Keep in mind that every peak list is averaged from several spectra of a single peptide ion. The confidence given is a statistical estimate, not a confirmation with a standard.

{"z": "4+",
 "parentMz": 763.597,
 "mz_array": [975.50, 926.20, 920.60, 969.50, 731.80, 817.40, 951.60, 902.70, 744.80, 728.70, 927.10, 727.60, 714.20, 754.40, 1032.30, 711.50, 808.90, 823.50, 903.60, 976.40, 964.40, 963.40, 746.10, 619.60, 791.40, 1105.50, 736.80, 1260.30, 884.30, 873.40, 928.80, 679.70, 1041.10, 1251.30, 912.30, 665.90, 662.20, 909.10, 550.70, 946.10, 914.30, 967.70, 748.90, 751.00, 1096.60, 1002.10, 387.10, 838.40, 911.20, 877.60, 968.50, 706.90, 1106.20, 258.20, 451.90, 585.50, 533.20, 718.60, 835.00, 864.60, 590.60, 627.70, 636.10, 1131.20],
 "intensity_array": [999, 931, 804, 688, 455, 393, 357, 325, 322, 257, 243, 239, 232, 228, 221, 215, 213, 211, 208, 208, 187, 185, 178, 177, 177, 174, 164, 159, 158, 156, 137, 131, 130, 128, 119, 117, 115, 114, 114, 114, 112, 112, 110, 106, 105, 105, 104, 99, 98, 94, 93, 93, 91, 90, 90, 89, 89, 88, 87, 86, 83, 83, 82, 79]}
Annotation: 533.20 -> y4; 550.70 -> b9 2+; 585.50 -> b5; 662.20 -> y5; 714.20 -> b6; 718.60 -> y11 2+; 744.80 -> b12 2+; 791.40 -> y6; 808.90 -> b13 2+; 873.40 -> b14 2+; 912.30 -> y14 2+; 920.60 -> y7; 926.20 -> b22 3+; 951.60 -> y22 3+; 975.50 -> y23 3+; 1002.10 -> b16 2+; 1041.10 -> y16 2+; 1105.50 -> y17 2+; 1131.20 -> b18 2+; 1260.30 -> b20 2+
Ranking:
  KAKQEEKEEEEEEKEEEEEEKEEK, secure
Monoisotopic mass: 3050.3575 Da | Matched intensity: 42% | Taxon: Rattus norvegicus

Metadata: Source species: Rattus norvegicus. Spectra were acquired by CID fragmentation. MS2 resolution: low (0.5 m/z tolerance).